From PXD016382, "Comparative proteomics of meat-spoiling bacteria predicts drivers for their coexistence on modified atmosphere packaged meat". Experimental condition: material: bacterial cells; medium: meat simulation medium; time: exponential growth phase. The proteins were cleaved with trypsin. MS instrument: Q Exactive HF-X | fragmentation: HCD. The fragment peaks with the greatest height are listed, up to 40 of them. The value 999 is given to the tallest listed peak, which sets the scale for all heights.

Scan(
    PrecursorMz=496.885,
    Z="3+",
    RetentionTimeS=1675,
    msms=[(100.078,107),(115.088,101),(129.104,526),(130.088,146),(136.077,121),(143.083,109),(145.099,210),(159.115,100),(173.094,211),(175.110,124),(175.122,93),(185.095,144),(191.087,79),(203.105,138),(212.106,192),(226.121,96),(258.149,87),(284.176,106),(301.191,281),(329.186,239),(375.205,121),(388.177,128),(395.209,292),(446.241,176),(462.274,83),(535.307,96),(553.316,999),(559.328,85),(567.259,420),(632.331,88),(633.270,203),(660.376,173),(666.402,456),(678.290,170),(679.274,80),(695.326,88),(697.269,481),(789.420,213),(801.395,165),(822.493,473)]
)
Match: M[Oxidation]RYDDPQGDYGR, fairly high
Mods: oxidation on M1
Elemental formula: C61H89N19O23S
Calculated mass: 1487.6099 Da
Intensity explained: 21%
Bonds covered: 4 of 11
Residues whose order the peaks leave open: M1-D5, P6-Q7, G8-D9, Y10-G11
Annotated peaks: 136.077 Y immonium; 175.122 y1; 388.177 y7-NH3++; 395.209 y3; 567.259 y5; 678.290 y6-NH3; 697.269 b5